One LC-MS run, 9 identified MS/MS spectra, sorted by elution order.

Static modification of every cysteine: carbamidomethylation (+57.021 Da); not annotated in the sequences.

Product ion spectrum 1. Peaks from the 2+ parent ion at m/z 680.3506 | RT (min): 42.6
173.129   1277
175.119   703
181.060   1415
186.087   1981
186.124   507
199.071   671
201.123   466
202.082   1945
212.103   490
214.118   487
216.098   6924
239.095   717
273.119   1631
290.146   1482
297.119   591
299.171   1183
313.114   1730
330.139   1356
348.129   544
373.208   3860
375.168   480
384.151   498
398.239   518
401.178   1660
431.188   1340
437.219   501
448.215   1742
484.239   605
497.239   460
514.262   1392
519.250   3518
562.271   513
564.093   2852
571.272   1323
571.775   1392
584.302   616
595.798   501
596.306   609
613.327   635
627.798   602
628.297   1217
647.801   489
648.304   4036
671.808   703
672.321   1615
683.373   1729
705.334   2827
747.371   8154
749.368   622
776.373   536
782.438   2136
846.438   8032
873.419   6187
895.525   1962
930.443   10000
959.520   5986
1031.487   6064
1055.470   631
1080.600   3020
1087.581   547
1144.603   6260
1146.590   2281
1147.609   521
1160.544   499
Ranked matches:
1. SQGQLVVM(ox)QPEK (99%)
Matched peaks: y6 = 747.371; y7 = 846.438; b2 = 216.098; y10 = 1144.603; y8 = 959.520; y5 = 648.304; y3 = 373.208; y10-64 = 1080.600; y7-64 = 782.438; QG internal = 186.087; y8-64 = 895.525; y6-64 = 683.373; b4 = 401.178; b3 = 273.119; b5 = 514.262; GQL internal = 299.171; b2-17 = 199.071; b6 = 613.327; y5-64 = 584.302; b6-17 = 596.306; y4-17 = 484.239; y9 = 1087.581; GQLV internal = 398.239; b4-17 = 384.151; VM(ox)Q internal = 375.168; b5-17 = 497.239

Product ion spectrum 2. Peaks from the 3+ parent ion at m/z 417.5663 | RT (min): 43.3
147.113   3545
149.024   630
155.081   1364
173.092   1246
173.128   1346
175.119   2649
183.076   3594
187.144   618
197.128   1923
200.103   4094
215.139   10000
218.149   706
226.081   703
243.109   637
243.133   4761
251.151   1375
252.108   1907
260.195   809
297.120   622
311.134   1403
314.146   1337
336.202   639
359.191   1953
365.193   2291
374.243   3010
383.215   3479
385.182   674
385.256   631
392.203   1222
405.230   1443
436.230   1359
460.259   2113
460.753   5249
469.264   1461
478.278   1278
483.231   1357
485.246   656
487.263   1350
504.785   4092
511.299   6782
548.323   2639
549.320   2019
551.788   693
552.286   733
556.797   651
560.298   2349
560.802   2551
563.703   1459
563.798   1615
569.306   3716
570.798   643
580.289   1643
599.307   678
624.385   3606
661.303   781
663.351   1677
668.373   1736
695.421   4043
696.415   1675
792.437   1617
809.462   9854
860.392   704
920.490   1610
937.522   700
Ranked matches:
1. LEAQNALHNIK (99%)
Matched peaks: a2 = 215.139; y7 = 809.462; y4 = 511.299; y8-17(2+) = 460.753; b2 = 243.133; AQ internal = 200.103; y9(2+) = 504.785; y6 = 695.421; y10(2+) = 569.306; y5 = 624.385; y1 = 147.113; y3 = 374.243; y10-17(2+) = 560.802; y10-18(2+) = 560.298; LHN internal = 365.193; HN internal = 252.108; y7-17 = 792.437; y8-17 = 920.490; y8(2+) = 469.264; y7(2+) = 405.230; LH internal = 251.151; NALH internal = 436.230; AQN internal = 314.146; LHNI internal = 478.278; y2 = 260.195; y8 = 937.522; AQNA internal = 385.182; QN internal = 243.109

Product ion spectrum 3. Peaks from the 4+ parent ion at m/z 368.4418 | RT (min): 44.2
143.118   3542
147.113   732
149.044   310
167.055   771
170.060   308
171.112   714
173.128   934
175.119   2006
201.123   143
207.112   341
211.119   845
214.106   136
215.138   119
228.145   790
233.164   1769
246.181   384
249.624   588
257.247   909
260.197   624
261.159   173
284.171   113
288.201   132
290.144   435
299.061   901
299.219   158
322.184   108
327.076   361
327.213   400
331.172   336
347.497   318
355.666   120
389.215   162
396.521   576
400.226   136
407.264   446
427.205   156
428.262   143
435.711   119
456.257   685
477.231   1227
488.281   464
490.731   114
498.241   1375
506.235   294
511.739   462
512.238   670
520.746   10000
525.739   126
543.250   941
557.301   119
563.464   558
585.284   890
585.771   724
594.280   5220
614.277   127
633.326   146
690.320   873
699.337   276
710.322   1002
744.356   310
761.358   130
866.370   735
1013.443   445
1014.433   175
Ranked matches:
1. GLLFSSRPDAHDR (99%)
Matched peaks: y9(2+) = 520.746; y10(2+) = 594.280; a2 = 143.118; y1 = 175.119; LF-28 internal = 233.164; y4 = 498.241; y8(2+) = 477.231; y6 = 710.322; y10-17(2+) = 585.771; b2 = 171.112; y9-17(2+) = 512.238; y4(2+) = 249.624; y10(3+) = 396.521; y9-18(2+) = 511.739; y2 = 290.144; SSR internal = 331.172; y9(3+) = 347.497; LF internal = 261.159; y3 = 427.205; y3(2+) = 214.106; y6(2+) = 355.666

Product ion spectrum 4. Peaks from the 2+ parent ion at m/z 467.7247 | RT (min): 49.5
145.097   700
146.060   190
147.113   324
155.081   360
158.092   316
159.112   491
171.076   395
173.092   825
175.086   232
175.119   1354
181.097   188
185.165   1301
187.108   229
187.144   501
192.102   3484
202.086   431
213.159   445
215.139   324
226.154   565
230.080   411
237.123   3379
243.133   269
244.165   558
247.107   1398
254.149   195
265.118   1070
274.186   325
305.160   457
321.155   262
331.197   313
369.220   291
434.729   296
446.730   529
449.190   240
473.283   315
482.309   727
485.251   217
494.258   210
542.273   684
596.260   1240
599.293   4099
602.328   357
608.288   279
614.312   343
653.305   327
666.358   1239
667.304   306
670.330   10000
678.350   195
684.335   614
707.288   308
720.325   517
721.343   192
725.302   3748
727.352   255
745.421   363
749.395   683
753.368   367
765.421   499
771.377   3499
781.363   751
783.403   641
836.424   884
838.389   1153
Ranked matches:
1. YTAGGYFR (99%)
Matched peaks: y6 = 670.330; y5 = 599.293; y7 = 771.377; a2 = 237.123; b2-18 = 247.107; y1 = 175.119; b2 = 265.118; TA internal = 173.092; TA-28 internal = 145.097; y4 = 542.273; y2-17 = 305.160; y7-18 = 753.368; TA-18 internal = 155.081; y6-17 = 653.305; y1-17 = 158.092; y3 = 485.251

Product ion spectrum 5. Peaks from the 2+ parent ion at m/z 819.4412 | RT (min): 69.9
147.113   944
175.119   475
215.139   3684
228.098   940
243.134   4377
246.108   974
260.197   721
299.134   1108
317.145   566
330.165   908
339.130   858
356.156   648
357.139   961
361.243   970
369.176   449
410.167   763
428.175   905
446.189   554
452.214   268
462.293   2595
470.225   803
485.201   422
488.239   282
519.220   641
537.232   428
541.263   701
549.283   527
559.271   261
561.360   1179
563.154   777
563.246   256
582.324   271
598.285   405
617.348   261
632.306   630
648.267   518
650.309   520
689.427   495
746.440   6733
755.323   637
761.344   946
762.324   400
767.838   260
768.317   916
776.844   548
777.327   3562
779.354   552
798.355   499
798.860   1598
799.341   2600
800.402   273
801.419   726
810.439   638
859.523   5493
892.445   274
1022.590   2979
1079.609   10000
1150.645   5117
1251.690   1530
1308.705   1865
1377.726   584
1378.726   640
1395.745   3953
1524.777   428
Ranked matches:
1. IESGTAGYLGQVTTIK (99%)
Matched peaks: y10 = 1079.609; y7 = 746.440; y8 = 859.523; y11 = 1150.645; b2 = 243.134; y14 = 1395.745; a2 = 215.139; y9 = 1022.590; y4 = 462.293; y13 = 1308.705; y12 = 1251.690; y5 = 561.360; SGT internal = 246.108; y3 = 361.243; b8-18 = 761.344; y1 = 147.113; SGT-18 internal = 228.098; b3 = 330.165; b5-18 = 470.225; y2 = 260.197; b6-18 = 541.263; y14-17 = 1378.726; parent-18(2+) = 810.439; y14-18 = 1377.726; SGTA internal = 317.145; b8 = 779.354; b4-18 = 369.176; y15 = 1524.777; b7-18 = 598.285; b5 = 488.239; b9 = 892.445; b6 = 559.271; y12-18(2+) = 617.348

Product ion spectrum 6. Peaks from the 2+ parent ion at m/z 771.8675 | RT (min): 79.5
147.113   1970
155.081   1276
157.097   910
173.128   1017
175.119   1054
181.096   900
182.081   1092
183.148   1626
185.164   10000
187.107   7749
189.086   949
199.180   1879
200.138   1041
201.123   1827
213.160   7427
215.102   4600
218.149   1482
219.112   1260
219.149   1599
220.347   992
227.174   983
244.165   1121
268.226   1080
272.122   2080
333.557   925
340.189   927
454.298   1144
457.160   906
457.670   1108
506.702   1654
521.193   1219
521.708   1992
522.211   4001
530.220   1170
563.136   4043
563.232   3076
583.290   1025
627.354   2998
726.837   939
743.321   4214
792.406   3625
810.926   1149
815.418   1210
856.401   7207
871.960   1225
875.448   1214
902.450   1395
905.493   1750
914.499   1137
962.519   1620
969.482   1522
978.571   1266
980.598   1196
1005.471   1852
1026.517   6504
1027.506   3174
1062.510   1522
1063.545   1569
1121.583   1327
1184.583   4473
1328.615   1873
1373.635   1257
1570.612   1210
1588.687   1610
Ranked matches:
1. DVGSGTGILCM(ox)FAAK (99%)
Matched peaks: a2 = 187.107; y7 = 856.401; y9 = 1026.517; b2 = 215.102; y11 = 1184.583; y6 = 743.321; y7-64 = 792.406; b3 = 272.122; y1 = 147.113; y13 = 1328.615; y2-17 = 201.123; y8-64 = 905.493; y8 = 969.482; y2 = 218.149; y2-18 = 200.138; y5 = 583.290

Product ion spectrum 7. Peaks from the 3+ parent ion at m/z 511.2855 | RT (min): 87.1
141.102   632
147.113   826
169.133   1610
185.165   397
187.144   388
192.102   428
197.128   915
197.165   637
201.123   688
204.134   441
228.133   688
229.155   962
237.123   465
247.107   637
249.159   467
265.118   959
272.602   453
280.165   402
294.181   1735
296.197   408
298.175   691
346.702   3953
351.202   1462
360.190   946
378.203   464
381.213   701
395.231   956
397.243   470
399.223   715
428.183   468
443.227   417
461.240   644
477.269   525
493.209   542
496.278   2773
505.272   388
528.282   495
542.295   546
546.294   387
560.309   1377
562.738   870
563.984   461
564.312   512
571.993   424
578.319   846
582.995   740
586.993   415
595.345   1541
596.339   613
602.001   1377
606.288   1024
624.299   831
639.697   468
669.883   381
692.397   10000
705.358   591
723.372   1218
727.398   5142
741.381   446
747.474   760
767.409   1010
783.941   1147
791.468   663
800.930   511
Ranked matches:
1. YTLVTYVPVTTFK (99%)
Matched peaks: y6 = 692.397; y6(2+) = 346.702; y4 = 496.278; y2 = 294.181; VP-28 internal = 169.133; y5 = 595.345; b5-18 = 560.309; b6-18 = 723.372; b2 = 265.118; y3 = 395.231; b3-18 = 360.190; VP internal = 197.128; b5 = 578.319; y1 = 147.113; PVTT internal = 399.223; y5(2+) = 298.175; VT internal = 201.123; y7 = 791.468; TYVP internal = 461.240; b2-18 = 247.107; b4 = 477.269; VPVT internal = 397.243; a2 = 237.123; b3 = 378.203; b6 = 741.381; VPV internal = 296.197; PVTTF internal = 546.294

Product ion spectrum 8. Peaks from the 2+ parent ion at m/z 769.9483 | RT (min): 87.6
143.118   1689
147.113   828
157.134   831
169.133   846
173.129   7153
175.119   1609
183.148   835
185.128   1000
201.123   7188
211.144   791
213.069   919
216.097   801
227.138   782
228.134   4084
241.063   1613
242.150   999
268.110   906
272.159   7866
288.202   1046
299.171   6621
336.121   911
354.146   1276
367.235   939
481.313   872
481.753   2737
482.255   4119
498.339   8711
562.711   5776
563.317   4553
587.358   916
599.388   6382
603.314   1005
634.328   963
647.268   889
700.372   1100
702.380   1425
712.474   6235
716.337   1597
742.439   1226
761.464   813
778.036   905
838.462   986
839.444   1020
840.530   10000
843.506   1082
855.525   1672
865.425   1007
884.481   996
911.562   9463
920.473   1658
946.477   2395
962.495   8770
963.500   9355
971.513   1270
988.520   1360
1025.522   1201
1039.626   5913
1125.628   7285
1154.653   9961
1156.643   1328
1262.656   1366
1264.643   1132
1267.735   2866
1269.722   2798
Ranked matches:
1. SLALDQAQLTPLLR (99%)
Matched peaks: y7 = 840.530; y10 = 1154.653; y8 = 911.562; y4 = 498.339; b3 = 272.159; b2 = 201.123; a2 = 173.129; y5 = 599.388; y6 = 712.474; y9 = 1039.626; b5-18 = 482.255; y11 = 1267.735; y1 = 175.119; y2 = 288.202; LA internal = 185.128; QL internal = 242.150; b4-18 = 367.235; y4-17 = 481.313; PL-28 internal = 183.148; LA-28 internal = 157.134; PL internal = 211.144

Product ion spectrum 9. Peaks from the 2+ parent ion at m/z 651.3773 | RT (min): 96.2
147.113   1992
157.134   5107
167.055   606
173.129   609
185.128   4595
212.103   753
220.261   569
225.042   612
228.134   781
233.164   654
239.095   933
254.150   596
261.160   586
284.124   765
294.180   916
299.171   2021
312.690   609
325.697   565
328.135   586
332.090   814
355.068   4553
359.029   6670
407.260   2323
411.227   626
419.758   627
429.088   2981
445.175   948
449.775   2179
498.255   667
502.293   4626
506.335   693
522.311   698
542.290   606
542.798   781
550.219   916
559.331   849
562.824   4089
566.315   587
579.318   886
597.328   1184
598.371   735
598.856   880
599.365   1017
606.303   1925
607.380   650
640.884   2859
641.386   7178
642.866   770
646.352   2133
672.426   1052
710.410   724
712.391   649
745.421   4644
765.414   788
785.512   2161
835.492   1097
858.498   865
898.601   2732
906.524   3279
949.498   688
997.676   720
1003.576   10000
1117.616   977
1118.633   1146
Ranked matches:
1. ALNPADITVLFK (99%)
Matched peaks: y9 = 1003.576; a2 = 157.134; y9(2+) = 502.293; b2 = 185.128; y8 = 906.524; y3 = 407.260; b3 = 299.171; y1 = 147.113; y7 = 835.492; y10 = 1117.616; y2 = 294.180; parent-17(2+) = 642.866; PAD internal = 284.124; y4 = 506.335; PADIT internal = 498.255; y5 = 607.380

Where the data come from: Organism(s): Homo sapiens. Fragmentation technique: HCD.